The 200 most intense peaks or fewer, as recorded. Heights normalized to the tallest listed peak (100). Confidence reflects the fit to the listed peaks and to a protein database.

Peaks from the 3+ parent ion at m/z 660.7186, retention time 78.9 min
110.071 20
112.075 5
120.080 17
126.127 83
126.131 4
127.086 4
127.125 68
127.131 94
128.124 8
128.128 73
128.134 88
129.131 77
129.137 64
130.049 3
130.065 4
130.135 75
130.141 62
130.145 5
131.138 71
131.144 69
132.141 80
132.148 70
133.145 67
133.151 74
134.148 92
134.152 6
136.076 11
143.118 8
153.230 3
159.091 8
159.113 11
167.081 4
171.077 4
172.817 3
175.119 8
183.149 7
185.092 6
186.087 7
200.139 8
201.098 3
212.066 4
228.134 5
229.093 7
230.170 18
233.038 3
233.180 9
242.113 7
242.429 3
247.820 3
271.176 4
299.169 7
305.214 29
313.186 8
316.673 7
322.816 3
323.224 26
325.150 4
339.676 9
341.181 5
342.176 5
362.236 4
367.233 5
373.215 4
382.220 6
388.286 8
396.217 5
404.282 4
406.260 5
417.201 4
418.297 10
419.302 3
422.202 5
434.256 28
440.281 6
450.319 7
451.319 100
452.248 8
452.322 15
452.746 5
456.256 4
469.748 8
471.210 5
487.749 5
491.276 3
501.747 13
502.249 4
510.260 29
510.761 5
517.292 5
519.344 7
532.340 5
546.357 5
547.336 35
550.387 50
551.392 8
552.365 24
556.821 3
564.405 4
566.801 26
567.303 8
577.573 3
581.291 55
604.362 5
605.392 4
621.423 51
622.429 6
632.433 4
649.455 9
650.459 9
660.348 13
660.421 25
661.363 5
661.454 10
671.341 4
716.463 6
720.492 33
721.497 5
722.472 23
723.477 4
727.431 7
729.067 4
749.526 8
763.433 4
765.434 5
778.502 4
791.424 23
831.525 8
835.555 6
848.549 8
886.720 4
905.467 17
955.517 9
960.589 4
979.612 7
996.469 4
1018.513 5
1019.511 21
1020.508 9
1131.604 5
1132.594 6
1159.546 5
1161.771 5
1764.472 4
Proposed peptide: [TMTpro]-M[Oxidation]EPLNNLQVAVK[TMTpro] [0.99]
Modifications: a TMTpro tag on the N-terminus, oxidation on M1 and a TMTpro tag on K12; Elemental formula: C75[13C]14H152N18[15N]4O25S; Mass error: -1.6 ppm; Explained intensity: 69%; Bond coverage: 10 of 11; Neutral mass: 1979.134 Da; Stretches of unproven order: P3-L4
Labelled peaks: 126.127 -> tag reporter, 126.131 -> tag reporter, 127.125 -> tag reporter, 127.131 -> tag reporter, 128.124 -> tag reporter, 128.128 -> tag reporter, 128.134 -> tag reporter, 129.131 -> tag reporter, 129.137 -> tag reporter, 130.135 -> tag reporter, 130.141 -> tag reporter, 130.145 -> tag reporter, 131.138 -> tag reporter, 131.144 -> tag reporter, 132.141 -> tag reporter, 132.148 -> tag reporter, 133.145 -> tag reporter, 133.151 -> tag reporter, 134.148 -> tag reporter, 134.152 -> tag reporter, 299.169 -> internal-QVA, 305.214 -> cleaved tag, 342.176 -> internal-LNN, 451.319 -> y1, 452.248 -> b1, 452.322 -> y1+i, 517.292 -> b2-64, 550.387 -> y2, 551.392 -> y2+i, 581.291 -> b2, 621.423 -> y3, 622.429 -> y3+i, 720.492 -> y4, 721.497 -> y4+i, 727.431 -> b4-64, 763.433 -> a4, 791.424 -> b4, 831.525 -> y5-17, 848.549 -> y5, 905.467 -> b5, 955.517 -> b6-64, 1019.511 -> b6, 1020.508 -> b6+i, 1132.594 -> b7

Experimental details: The sample material stems from Homo sapiens. The protease here was trypsin. The mass spectrometer used was Orbitrap Exploris 480, with HCD as the fragmentation method.